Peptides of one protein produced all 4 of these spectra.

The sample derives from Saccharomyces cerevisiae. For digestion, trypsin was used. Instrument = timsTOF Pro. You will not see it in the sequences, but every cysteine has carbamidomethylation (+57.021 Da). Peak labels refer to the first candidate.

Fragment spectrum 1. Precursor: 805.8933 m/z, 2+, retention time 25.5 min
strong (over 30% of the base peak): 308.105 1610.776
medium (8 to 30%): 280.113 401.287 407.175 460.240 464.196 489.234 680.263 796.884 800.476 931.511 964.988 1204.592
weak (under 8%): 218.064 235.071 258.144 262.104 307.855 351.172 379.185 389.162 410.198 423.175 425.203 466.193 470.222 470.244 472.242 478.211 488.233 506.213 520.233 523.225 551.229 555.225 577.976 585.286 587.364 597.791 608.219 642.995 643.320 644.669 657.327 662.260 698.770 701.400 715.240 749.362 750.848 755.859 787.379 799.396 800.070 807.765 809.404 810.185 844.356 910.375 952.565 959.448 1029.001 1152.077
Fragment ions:
  401.287 y_3
  587.364 y_4
  701.400 y_5
  800.476 y_6
  931.511 y_7
  1204.592 y_10
  308.105 b_2
  407.175 b_3
  464.196 b_4
  551.229 b_5
  680.263 b_6
  910.375 b_8
  389.162 b_3-H2O
  662.260 b_6-H2O
  280.113 a_2
  379.185 a_3
  796.884 p-H2O^2
  1610.776 p
Sequence: CFVGSEMVNWLIR, probability 0.99

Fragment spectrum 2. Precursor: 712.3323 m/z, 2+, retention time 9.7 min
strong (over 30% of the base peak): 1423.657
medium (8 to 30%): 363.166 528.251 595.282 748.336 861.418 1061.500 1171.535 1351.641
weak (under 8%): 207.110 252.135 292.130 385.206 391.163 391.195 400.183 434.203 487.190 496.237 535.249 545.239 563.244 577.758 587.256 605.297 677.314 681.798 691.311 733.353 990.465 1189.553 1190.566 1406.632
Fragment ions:
  391.195 y_3
  528.251 y_4
  691.311 y_5
  748.336 y_6
  861.418 y_7
  990.465 y_8
  1061.500 y_9
  1189.553 y_10
  595.282 y_10^2
  363.166 b_3
  434.203 b_4
  563.244 b_5
  733.353 b_7
  545.239 b_5-H2O
  207.110 a_2
  535.249 a_5
  1423.657 p
  292.130 int. YQ
  487.190 int. GYHE
Sequence: AYQAELGYHESR, probability 0.99

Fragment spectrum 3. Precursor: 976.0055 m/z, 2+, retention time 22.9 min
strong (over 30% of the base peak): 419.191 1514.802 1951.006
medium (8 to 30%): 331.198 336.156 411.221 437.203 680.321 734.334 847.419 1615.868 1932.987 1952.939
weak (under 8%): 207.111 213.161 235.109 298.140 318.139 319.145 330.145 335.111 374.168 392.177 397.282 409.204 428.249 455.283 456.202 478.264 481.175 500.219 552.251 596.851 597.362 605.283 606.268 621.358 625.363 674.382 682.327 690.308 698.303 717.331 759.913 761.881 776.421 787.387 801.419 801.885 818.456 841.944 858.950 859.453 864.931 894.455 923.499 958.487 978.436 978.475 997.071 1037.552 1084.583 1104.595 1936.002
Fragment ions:
  331.198 y_3
  478.264 y_4
  680.321 y_6
  894.455 y_8
  1104.595 y_10
  1514.802 y_14
  1615.868 y_15
  858.950 y_16^2
  235.109 b_2
  336.156 b_3
  437.203 b_4
  605.283 b_6
  734.334 b_7
  847.419 b_8
  923.499 y_17-H2O^2
  318.139 b_3-H2O
  419.191 b_4-H2O
  207.111 a_2
  1951.006 p
  298.140 int. PAE
  411.221 int. PAEL
  621.358 int. PAELPI
  859.453 y_16^2 iso1
Sequence: SFTTPAELPITISDFPSK, probability 0.99

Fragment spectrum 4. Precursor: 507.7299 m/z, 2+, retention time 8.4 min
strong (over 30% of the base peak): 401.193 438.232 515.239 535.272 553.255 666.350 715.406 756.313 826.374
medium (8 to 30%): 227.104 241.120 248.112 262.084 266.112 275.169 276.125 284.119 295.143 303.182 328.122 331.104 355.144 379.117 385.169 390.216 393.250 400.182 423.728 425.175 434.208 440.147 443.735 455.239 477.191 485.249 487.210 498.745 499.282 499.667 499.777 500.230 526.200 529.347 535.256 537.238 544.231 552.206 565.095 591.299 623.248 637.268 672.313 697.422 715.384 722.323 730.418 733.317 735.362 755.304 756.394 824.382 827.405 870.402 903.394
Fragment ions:
  275.169 y_2
  438.232 y_3
  553.255 y_4
  666.350 y_5
  826.374 y_6
  535.256 y_4-H2O
  331.104 b_3-H2O
  552.206 int. CLDY
Sequence: STCLDYQK, probability 0.99

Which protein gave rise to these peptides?
Vacuolar membrane-associated protein IML1 (IML1, P47170).